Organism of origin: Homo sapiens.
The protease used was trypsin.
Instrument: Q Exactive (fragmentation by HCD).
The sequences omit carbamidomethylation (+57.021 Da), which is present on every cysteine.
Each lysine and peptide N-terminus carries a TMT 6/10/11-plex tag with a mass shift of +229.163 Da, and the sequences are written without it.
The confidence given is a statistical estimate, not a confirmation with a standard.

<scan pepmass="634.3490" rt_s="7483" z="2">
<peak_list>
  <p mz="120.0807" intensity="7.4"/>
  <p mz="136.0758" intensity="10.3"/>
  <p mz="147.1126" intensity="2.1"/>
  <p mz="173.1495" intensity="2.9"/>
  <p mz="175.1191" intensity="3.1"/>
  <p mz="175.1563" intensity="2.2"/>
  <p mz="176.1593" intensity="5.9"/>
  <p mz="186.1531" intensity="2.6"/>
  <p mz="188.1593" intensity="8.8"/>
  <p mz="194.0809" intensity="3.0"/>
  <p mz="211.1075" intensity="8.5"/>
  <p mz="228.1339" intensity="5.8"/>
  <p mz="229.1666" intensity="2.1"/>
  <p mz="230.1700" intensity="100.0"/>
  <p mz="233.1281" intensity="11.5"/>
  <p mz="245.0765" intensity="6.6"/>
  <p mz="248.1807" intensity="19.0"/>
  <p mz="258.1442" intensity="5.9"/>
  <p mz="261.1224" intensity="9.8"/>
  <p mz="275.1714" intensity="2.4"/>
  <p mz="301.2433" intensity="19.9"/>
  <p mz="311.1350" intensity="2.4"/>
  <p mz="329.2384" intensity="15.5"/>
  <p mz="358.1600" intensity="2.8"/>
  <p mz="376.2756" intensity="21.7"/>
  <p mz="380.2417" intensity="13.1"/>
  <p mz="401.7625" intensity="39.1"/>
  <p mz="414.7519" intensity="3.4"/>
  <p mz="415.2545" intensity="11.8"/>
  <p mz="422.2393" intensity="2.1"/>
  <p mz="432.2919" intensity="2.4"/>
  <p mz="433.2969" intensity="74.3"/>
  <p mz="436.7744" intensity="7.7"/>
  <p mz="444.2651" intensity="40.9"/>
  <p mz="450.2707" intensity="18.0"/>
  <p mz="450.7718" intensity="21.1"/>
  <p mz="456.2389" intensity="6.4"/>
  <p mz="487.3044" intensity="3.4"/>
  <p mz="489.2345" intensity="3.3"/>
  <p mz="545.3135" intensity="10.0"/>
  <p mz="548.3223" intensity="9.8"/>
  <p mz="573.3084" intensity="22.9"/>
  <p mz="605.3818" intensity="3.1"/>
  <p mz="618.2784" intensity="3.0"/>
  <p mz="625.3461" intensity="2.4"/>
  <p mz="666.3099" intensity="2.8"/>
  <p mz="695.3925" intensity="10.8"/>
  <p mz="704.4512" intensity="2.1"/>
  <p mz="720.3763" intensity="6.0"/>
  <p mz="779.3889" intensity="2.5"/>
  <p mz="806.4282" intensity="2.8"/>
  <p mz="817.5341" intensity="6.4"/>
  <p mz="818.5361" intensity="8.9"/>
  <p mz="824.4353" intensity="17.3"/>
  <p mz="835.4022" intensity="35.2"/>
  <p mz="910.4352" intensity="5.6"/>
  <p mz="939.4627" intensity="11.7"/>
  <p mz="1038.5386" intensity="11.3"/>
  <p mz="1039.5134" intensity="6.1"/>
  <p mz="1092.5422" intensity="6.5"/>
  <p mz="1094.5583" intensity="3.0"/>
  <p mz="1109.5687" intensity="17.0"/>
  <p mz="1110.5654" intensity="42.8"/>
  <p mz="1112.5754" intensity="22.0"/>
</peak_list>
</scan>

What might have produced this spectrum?
VDEFDGK
Reliability: secure

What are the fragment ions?
376.28 -> y1+ +K, 433.30 -> y2+ +G, 548.32 -> y3+ +D, 695.39 -> y4+ +F, 824.44 -> y5+ +E, 939.46 -> y6+ +D, 329.24 -> b1+ +V, 444.27 -> b2+ +D, 573.31 -> b3+ +E, 720.38 -> b4+ +F, 835.40 -> b5+ +D, 806.43 -> y5-H2O+, 301.24 -> a1+, 545.31 -> a3+, 625.35 -> precursor-H2O++, 120.08 -> imm. F, 230.17 -> tag ion